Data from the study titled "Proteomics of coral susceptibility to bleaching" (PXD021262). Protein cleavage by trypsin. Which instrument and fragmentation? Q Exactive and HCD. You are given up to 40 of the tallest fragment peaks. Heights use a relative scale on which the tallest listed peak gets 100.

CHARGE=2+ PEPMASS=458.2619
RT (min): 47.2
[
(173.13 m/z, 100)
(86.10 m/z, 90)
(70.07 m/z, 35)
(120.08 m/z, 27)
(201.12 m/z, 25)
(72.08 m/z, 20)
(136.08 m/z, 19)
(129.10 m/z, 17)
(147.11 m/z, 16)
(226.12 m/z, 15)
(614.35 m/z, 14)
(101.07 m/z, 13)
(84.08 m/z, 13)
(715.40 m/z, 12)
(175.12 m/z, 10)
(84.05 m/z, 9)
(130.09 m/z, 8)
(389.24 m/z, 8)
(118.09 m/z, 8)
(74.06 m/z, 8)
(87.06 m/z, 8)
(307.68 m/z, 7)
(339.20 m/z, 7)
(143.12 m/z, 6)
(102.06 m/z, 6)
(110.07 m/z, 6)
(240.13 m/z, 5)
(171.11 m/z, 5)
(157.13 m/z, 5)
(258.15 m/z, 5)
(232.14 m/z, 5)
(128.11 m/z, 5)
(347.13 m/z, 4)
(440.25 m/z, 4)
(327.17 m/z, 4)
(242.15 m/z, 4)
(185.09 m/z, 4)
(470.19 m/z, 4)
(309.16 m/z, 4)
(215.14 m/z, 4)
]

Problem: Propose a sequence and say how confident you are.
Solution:
1) SITPQLEK: probable

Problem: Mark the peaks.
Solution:
imm P 70.07
imm T 74.06
imm E-H2O 84.05
imm K-NH3 84.08
imm L/I 86.10
imm Q 101.07
imm E 102.06
y1-H2O 129.10
y1-NH3 130.09
y1 147.11
a2 173.13
b2 201.12
IT internal 215.14
PQ internal 226.12
QL internal 242.15
y2-H2O 258.15
y5²⁺ 307.68
TPQ-H2O internal 309.16
TPQ internal 327.17
PQL internal 339.20
y3 389.24
ITPQ internal 440.25
y5 614.35
y6 715.40